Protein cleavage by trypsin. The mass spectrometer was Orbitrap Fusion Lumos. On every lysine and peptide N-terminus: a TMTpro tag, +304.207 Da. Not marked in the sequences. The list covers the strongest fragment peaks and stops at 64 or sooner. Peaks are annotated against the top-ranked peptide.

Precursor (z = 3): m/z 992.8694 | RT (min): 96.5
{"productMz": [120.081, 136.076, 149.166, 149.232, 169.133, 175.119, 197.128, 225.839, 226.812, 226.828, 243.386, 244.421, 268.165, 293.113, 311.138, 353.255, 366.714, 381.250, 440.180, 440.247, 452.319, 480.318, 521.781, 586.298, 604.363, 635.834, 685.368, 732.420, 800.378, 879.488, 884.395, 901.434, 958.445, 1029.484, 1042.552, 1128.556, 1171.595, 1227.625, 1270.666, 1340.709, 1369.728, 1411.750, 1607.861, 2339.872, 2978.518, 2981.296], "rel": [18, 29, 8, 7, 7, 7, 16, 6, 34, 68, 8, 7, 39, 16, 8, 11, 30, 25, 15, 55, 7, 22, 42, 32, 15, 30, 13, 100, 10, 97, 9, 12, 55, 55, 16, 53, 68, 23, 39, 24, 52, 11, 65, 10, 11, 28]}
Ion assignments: 120.081 (immonium F), 136.076 (immonium Y), 169.133 (internal VP-CO), 175.119 (y1), 197.128 (internal VP), 268.165 (internal PVA), 293.113 (internal YE), 311.138 (internal FY), 381.250 (internal PVAL), 440.180 (internal FYE), 480.318 (internal PVALV), 604.363 (b3), 732.420 (b4), 800.378 (y7), 879.488 (b5), 884.395 (y8-NH3), 901.434 (y8), 958.445 (y9), 1029.484 (y10), 1042.552 (b6), 1128.556 (y11), 1171.595 (b7), 1227.625 (y12), 1270.666 (b8), 1340.709 (y13), 1369.728 (b9), 1411.750 (y14), 1607.861 (y16)
Proposed peptides: {"EGLQFYEVVPVALVVAGTQMATGHR": 0.99}
Modifications: only the fixed ones; Monoisotopic mass: 2975.5864 Da; Bond coverage: 16 of 24; Observed mass: 2975.586 Da